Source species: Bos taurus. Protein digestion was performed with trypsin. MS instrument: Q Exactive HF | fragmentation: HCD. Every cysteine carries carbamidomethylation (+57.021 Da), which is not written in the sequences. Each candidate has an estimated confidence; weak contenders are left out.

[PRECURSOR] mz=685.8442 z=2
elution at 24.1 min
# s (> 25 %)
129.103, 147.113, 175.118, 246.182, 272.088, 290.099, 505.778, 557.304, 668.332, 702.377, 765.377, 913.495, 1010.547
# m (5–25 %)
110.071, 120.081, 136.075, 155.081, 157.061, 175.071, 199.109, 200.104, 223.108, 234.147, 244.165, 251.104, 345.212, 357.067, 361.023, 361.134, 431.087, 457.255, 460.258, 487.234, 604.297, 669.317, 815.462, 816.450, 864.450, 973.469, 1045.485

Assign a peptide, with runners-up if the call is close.
SSDAPPLVNEDVK
Conf.: confident, 99%

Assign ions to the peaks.
1010.55 = y9+, 290.10 = b3+, 505.78 = y9++, 913.50 = y8+, 668.33 = b7+, 272.09 = b3-H2O+, 246.18 = y2+, 129.10 = y1-H2O+, 147.11 = y1+, 604.30 = y5+, 816.45 = y7+, 175.07 = b2+, 361.13 = b4+, 457.26 = y8++, 157.06 = b2-H2O+

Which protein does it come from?
Dolichyl-diphosphooligosaccharide--protein glycosyltransferase subunit 1 (RPN1, A0AAA9TFB6), residues 120 to 132.

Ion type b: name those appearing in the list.
b2, b3, b4 and b7.

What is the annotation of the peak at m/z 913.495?
That peak, m/z 913.495, is y8+: the last 8 residues (PLVNEDVK), charge 1+.